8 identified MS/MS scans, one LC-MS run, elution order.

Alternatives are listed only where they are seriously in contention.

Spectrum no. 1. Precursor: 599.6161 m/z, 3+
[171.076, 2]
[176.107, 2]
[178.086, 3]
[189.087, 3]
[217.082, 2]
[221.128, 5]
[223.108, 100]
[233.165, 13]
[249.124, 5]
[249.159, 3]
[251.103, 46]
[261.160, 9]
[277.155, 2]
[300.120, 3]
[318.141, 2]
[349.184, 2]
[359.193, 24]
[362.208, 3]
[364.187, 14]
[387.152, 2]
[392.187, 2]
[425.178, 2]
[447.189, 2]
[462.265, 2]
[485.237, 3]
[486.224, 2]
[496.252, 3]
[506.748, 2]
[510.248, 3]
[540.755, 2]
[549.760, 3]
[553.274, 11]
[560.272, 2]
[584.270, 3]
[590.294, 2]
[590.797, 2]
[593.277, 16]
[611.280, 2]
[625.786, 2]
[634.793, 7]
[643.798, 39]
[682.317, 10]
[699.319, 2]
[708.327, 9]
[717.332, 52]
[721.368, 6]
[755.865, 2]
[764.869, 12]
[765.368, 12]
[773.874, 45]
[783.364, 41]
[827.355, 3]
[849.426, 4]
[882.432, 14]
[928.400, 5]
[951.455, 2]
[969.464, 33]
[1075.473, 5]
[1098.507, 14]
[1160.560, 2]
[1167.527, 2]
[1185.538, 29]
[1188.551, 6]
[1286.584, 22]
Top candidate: SYLFTSESVTEGHPDK
Chance of being right: 99%
Mods: none
Theoretical neutral mass: 1795.8265 Da
Neutral mass: 1795.826 Da
Peak assignments:
* 171.076 = internal TS-H2O
* 189.087 = internal TS
* 217.082 = internal SE
* 221.128 = internal FT-CO
* 223.108 = a(2)
* 233.165 = internal LF-CO
* 249.124 = internal FT
* 249.159 = internal YL-CO
* 251.103 = b(2)
* 261.160 = internal LF
* 277.155 = internal YL
* 359.193 = y(3)
* 362.208 = internal LFT
* 364.187 = b(3)
* 392.187 = y(7)++
* 425.178 = internal TEGH
* 485.237 = y(9)++
* 496.252 = y(4)
* 540.755 = y(10)-H2O++
* 549.760 = y(10)++
* 553.274 = y(5)
* 584.270 = y(11)-H2O++
* 593.277 = y(11)++
* 634.793 = y(12)-H2O++
* 643.798 = y(12)++
* 682.317 = y(6)
* 708.327 = y(13)-H2O++
* 717.332 = y(13)++
* 764.869 = y(14)-H2O++
* 765.368 = y(14)-H2O++ isotope
* 773.874 = y(14)++
* 783.364 = y(7)
* 882.432 = y(8)
* 951.455 = y(9)-H2O
* 969.464 = y(9)
* 1098.507 = y(10)
* 1167.527 = y(11)-H2O
* 1185.538 = y(11)
* 1286.584 = y(12)

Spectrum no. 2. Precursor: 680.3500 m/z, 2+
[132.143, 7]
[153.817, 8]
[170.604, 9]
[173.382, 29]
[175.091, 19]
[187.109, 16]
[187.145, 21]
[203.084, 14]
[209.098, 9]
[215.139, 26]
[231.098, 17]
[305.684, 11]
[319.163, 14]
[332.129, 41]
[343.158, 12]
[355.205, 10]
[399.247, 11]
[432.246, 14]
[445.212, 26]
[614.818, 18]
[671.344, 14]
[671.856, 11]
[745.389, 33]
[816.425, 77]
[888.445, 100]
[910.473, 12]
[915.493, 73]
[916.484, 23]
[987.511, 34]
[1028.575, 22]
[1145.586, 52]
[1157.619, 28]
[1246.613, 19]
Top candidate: AMEIVANEVDLR
Chance of being right: 90%
Mods: none
Theoretical neutral mass: 1358.6864 Da
Neutral mass: 1358.685 Da
Peak assignments:
* 175.091 = a(2)
* 203.084 = b(2)
* 332.129 = b(3)
* 445.212 = b(4)
* 671.344 = precursor-H2O++
* 745.389 = y(6)
* 816.425 = y(7)
* 915.493 = y(8)
* 1028.575 = y(9)
* 1157.619 = y(10)

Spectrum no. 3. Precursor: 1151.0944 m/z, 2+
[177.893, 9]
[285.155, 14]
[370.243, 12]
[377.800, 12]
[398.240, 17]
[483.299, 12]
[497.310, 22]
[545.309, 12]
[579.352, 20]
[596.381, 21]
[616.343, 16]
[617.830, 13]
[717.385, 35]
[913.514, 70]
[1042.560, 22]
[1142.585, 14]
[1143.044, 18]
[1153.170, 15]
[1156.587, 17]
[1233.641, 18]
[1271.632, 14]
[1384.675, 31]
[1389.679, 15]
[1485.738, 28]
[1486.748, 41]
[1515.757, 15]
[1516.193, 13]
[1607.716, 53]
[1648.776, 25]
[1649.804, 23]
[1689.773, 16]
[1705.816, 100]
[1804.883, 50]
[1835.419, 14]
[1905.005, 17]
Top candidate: LGNIVVGYTNNNEPVTAEQLR
Chance of being right: 99%
Mods: none
Theoretical neutral mass: 2300.1761 Da
Neutral mass: 2300.174 Da
Peak assignments:
* 285.155 = b(3)
* 370.243 = a(4)
* 398.240 = b(4)
* 497.310 = b(5)
* 545.309 = y(4)
* 579.352 = b(6)-NH3
* 596.381 = b(6)
* 616.343 = y(5)
* 717.385 = y(6)
* 913.514 = y(8)
* 1042.560 = y(9)
* 1142.585 = precursor-NH3++
* 1156.587 = y(10)
* 1384.675 = y(12)
* 1485.738 = b(14)
* 1486.748 = b(14) isotope
* 1648.776 = y(14)
* 1705.816 = y(15)
* 1804.883 = y(16)

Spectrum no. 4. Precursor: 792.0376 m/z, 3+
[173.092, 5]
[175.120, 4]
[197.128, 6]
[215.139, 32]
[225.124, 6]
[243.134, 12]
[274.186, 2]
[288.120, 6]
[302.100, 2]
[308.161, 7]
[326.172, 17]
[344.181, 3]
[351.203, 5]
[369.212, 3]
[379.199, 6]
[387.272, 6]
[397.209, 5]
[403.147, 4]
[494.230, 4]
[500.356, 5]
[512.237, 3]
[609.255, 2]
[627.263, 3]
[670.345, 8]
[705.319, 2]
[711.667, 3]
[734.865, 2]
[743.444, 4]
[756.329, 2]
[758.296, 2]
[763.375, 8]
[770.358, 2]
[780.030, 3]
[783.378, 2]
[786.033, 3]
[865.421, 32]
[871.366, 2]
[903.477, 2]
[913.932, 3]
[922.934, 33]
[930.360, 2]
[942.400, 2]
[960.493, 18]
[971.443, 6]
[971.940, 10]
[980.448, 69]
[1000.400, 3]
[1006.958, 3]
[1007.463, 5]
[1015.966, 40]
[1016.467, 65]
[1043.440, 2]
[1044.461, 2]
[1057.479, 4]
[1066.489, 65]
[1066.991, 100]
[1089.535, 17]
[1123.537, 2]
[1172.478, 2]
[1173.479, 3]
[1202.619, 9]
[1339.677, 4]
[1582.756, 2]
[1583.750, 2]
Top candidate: ELTADDFGGEHLEGC[Carbamidomethyl]NEILVR
Chance of being right: 99%
Mods: carbamidomethylation on C15
Theoretical neutral mass: 2373.0907 Da
Neutral mass: 2373.091 Da
Peak assignments:
* 173.092 = internal TA
* 175.120 = y(1)
* 215.139 = a(2)
* 225.124 = b(2)-H2O
* 243.134 = b(2)
* 274.186 = y(2)
* 288.120 = internal TAD
* 302.100 = internal ADD
* 326.172 = b(3)-H2O
* 344.181 = b(3)
* 387.272 = y(3)
* 397.209 = b(4)-H2O
* 403.147 = internal TADD
* 500.356 = y(4)
* 512.237 = b(5)-H2O
* 627.263 = b(6)-H2O
* 670.345 = y(11)++
* 734.865 = y(12)++
* 743.444 = y(6)
* 763.375 = y(13)++
* 783.378 = y(14)-NH3++
* 786.033 = precursor-H2O+++
* 865.421 = y(15)++
* 903.477 = y(7)
* 913.932 = y(16)-H2O++
* 922.934 = y(16)++
* 960.493 = y(8)
* 971.443 = y(17)-H2O++
* 971.940 = y(17)-NH3++
* 980.448 = y(17)++
* 1006.958 = y(18)-H2O++
* 1007.463 = y(18)-NH3++
* 1015.966 = y(18)++
* 1016.467 = y(18)++ isotope
* 1057.479 = y(19)-H2O++
* 1066.489 = y(19)++
* 1066.991 = y(19)++ isotope
* 1089.535 = y(9)
* 1172.478 = b(11)
* 1173.479 = b(11) isotope
* 1202.619 = y(10)
* 1339.677 = y(11)
* 1582.756 = y(14)
* 1583.750 = y(14) isotope

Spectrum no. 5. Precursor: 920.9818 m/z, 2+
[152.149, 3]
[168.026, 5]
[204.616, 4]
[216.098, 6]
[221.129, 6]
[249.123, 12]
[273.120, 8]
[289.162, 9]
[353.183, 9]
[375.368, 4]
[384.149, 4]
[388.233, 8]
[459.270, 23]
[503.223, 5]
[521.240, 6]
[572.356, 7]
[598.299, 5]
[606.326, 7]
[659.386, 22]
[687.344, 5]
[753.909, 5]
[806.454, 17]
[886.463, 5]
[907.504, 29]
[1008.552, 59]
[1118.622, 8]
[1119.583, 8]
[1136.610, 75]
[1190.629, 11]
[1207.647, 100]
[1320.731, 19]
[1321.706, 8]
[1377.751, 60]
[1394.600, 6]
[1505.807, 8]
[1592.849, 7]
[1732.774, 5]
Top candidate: FTSQGLAQTTFSIAVNR
Chance of being right: 99%
Mods: none
Theoretical neutral mass: 1839.9479 Da
Neutral mass: 1839.949 Da
Peak assignments:
* 216.098 = internal SQ
* 221.129 = a(2)
* 249.123 = b(2)
* 273.120 = internal SQG
* 289.162 = y(2)
* 388.233 = y(3)
* 459.270 = y(4)
* 503.223 = b(5)-H2O
* 521.240 = b(5)
* 572.356 = y(5)
* 659.386 = y(6)
* 687.344 = b(7)-H2O
* 806.454 = y(7)
* 907.504 = y(8)
* 1008.552 = y(9)
* 1119.583 = y(10)-NH3
* 1136.610 = y(10)
* 1190.629 = y(11)-NH3
* 1207.647 = y(11)
* 1320.731 = y(12)
* 1377.751 = y(13)
* 1505.807 = y(14)
* 1592.849 = y(15)

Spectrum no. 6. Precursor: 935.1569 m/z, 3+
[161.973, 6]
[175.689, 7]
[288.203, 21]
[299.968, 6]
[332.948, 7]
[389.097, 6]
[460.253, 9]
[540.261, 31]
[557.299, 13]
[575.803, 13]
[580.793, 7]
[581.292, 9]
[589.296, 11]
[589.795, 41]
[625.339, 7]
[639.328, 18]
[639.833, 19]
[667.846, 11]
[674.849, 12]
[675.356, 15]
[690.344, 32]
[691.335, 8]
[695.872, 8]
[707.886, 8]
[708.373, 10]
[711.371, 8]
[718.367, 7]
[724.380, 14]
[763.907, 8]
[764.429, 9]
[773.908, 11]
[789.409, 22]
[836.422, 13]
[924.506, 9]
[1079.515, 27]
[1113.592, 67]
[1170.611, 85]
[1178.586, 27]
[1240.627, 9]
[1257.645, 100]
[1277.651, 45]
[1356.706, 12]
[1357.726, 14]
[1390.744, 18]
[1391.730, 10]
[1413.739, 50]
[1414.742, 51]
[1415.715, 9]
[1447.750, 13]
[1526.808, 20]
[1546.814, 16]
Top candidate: GDLHTALQGADVVIGVSGPNLVTEGDLR
Chance of being right: 99%
Mods: none
Theoretical neutral mass: 2802.4512 Da
Neutral mass: 2802.449 Da
Peak assignments:
* 288.203 = y(2)
* 460.253 = y(4)
* 540.261 = b(11)++
* 557.299 = y(10)++
* 580.793 = b(12)-H2O++
* 581.292 = b(12)-H2O++ isotope
* 589.296 = y(5)
* 589.795 = b(12)++
* 639.328 = b(13)++
* 639.833 = b(13)++ isotope
* 690.344 = y(6)
* 695.872 = b(14)++
* 708.373 = b(7)
* 724.380 = b(15)++
* 763.907 = y(15)++
* 773.908 = b(16)++
* 789.409 = y(7)
* 836.422 = b(8)
* 1079.515 = b(11)
* 1113.592 = y(10)
* 1170.611 = y(11)
* 1178.586 = b(12)
* 1240.627 = y(12)-NH3
* 1257.645 = y(12)
* 1277.651 = b(13)
* 1356.706 = y(13)
* 1390.744 = b(14)
* 1413.739 = y(14)
* 1414.742 = y(14) isotope
* 1447.750 = b(15)
* 1526.808 = y(15)
* 1546.814 = b(16)

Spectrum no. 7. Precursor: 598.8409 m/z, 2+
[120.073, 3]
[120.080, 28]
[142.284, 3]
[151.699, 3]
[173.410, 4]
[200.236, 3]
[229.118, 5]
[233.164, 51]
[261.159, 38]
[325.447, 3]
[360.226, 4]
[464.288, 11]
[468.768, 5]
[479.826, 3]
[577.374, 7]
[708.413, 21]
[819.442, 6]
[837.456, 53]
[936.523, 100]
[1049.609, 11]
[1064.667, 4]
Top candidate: FLVEMIGFLK
Chance of being right: 99%
Mods: none
Theoretical neutral mass: 1195.6675 Da
Neutral mass: 1195.667 Da
Peak assignments:
* 120.080 = imm. F
* 229.118 = internal VE
* 233.164 = a(2)
* 261.159 = b(2)
* 360.226 = b(3)
* 464.288 = y(4)
* 468.768 = y(8)++
* 577.374 = y(5)
* 708.413 = y(6)
* 819.442 = y(7)-H2O
* 837.456 = y(7)
* 936.523 = y(8)
* 1049.609 = y(9)

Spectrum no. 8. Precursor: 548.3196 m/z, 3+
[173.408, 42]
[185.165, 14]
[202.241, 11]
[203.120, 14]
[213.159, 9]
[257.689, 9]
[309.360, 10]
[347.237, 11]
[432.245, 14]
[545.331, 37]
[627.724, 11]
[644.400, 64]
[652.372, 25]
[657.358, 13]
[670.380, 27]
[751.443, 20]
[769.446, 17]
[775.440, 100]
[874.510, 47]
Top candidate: VLTAVDAVVMVLDVAK
Chance of being right: 90%
Mods: none
Theoretical neutral mass: 1641.9375 Da
Neutral mass: 1641.937 Da
Peak assignments:
* 185.165 = a(2)
* 213.159 = b(2)
* 432.245 = y(4)
* 545.331 = y(5)
* 644.400 = y(6)
* 652.372 = b(7)-H2O
* 670.380 = b(7)
* 751.443 = b(8)-H2O
* 769.446 = b(8)
* 775.440 = y(7)
* 874.510 = y(8)

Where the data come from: Sample source (organism): Ferrimicrobium acidiphilum DSM 19497. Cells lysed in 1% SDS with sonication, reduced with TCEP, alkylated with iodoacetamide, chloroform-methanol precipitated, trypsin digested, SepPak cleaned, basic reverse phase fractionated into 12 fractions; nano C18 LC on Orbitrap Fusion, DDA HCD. Recorded for this sample: strain: DSM 19497; material: cells. Cleaved with trypsin. Fragmentation by HCD; spectra measured on Orbitrap Fusion.